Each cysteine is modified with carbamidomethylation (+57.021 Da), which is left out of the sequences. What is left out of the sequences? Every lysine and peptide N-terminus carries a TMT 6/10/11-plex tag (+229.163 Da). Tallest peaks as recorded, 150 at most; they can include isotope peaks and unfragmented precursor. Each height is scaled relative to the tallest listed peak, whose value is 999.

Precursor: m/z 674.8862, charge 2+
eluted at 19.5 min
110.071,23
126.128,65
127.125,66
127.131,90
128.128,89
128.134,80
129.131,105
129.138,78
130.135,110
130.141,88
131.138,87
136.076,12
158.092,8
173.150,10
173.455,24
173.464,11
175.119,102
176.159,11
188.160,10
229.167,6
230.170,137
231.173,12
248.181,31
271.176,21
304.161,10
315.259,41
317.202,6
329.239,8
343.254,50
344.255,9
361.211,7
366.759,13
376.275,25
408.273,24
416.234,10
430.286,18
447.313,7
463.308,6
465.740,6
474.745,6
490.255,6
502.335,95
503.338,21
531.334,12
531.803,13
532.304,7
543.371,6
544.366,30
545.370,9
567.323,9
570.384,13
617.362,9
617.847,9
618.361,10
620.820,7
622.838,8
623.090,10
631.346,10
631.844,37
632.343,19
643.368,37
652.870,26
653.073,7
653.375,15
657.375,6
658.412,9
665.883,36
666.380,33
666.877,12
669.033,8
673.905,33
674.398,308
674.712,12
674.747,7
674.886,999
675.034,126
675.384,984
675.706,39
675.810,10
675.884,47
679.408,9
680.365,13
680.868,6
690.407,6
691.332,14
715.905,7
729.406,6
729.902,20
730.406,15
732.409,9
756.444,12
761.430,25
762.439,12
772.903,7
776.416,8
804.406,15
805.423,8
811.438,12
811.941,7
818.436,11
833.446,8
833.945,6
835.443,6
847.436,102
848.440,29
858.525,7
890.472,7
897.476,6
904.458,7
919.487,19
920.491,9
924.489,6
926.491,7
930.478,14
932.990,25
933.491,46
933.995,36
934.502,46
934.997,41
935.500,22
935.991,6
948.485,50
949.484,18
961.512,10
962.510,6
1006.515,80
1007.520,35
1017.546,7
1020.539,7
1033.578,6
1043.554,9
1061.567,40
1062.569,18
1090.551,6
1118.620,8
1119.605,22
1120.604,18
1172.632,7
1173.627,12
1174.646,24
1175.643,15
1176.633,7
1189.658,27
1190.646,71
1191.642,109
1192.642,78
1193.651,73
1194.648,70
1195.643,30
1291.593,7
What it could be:
1. ISTSNDTIIR (secure)
Backbone bonds with an ion: 9 of 9
Species: Homo sapiens
Measured neutral mass: 1347.758 Da
Order not shown by the fragments: none
Peak labels:
m/z 175.119: y1
m/z 502.335: y4
m/z 617.362: y5
m/z 818.436: y7
m/z 919.487: y8
m/z 1006.515: y9
m/z 343.254: b1
m/z 430.286: b2
m/z 531.334: b3
m/z 618.361: b4
m/z 732.409: b5
m/z 847.436: b6
m/z 948.485: b7
m/z 1061.567: b8
m/z 1174.646: b9
m/z 158.092: y1-NH3
m/z 271.176: y2-NH3
m/z 930.478: b7-H2O
m/z 1043.554: b8-H2O
m/z 315.259: a1
m/z 920.491: a7
m/z 1033.578: a8
m/z 665.883: prec-H2O^2+
m/z 674.886: prec^2+
m/z 230.170: intact tag
m/z 126.128: reporter
m/z 127.125: reporter
m/z 127.131: reporter
m/z 128.128: reporter
m/z 128.134: reporter
m/z 129.131: reporter
m/z 129.138: reporter
m/z 130.135: reporter
m/z 130.141: reporter
m/z 131.138: reporter
m/z 231.173: intact tag isotope
m/z 344.255: b1 isotope
m/z 503.338: y4 isotope
m/z 666.380: prec-H2O^2+ isotope
m/z 666.877: prec-H2O^2+ 2nd isotope
m/z 675.384: prec^2+ isotope
m/z 675.884: prec^2+ 2nd isotope
m/z 848.440: b6 isotope
m/z 949.484: b7 isotope
m/z 1007.520: y9 isotope
m/z 1062.569: b8 isotope
m/z 1175.643: b9 isotope

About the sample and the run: Origin (species): Homo sapiens. The sample: material: sperm from semen; clinical group: normal. For digestion, trypsin was used. The instrument in this experiment was Orbitrap Fusion; ions were fragmented by HCD.